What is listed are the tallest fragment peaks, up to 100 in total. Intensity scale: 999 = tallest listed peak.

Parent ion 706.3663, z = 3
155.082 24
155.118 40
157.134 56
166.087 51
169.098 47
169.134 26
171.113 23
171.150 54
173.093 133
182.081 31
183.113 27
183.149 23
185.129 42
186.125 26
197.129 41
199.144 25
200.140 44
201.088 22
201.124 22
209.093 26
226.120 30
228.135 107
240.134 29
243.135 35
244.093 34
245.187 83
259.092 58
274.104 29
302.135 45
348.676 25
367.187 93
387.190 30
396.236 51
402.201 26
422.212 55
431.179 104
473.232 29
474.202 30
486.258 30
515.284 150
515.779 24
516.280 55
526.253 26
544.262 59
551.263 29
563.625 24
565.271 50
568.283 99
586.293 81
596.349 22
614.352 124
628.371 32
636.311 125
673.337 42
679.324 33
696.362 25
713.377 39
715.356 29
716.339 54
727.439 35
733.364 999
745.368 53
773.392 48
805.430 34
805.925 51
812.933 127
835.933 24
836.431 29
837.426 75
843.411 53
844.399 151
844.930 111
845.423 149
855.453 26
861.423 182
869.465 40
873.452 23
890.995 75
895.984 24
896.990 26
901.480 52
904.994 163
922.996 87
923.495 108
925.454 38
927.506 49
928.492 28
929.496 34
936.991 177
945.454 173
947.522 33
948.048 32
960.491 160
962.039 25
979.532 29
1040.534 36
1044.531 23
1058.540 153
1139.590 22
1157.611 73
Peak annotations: 155.08: b2-H2O, 166.09: y1, 169.10: PA internal, 171.15: VV-CO internal, 173.09: b2, 199.14: VV internal, 200.14: VQ-CO internal, 201.09: AE internal, 226.12: QP internal, 228.14: VQ internal, 240.13: PAA internal, 243.14: EI internal, 259.09: EE internal, 274.10: TGD internal, 302.14: b3, 367.19: y7 2+, 387.19: TGDI internal, 396.24: PAAR internal, 402.20: KTGD internal, 422.21: y8-H2O 2+, 431.18: b4, 473.23: b9 2+, 526.25: b5-H2O, 544.26: b5, 565.27: y5, 568.28: PAARGD internal, 636.31: y6, 715.36: y7-H2O, 716.34: y7-NH3, 733.36: y7, 843.41: y8-H2O, 844.40: y8-NH3, 861.42: y8, 945.45: b9, 960.49: y9, 1040.53: b10-H2O, 1058.54: b10, 1139.59: b11-H2O, 1157.61: b11
Best candidate: TAEEIKTGDIVVQPAARGDF
Est. probability: 0.99
Molecular formula: C92H149N25O32 | Monoisotopic mass: 2116.0800 Da | Mass error: -1.4 ppm | Intensity explained: 54% | Cleavages seen: 12 of 19 | Species: Nitrospira moscoviensis | Residues whose order the peaks leave open: T1-A2, K6-D9, A16-D19

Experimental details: Biological source: Nitrospira moscoviensis. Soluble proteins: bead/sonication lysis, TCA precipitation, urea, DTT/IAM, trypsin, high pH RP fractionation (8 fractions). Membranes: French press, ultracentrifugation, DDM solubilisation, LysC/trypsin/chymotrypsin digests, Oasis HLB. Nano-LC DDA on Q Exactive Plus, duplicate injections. Digestion was done with chymotrypsin.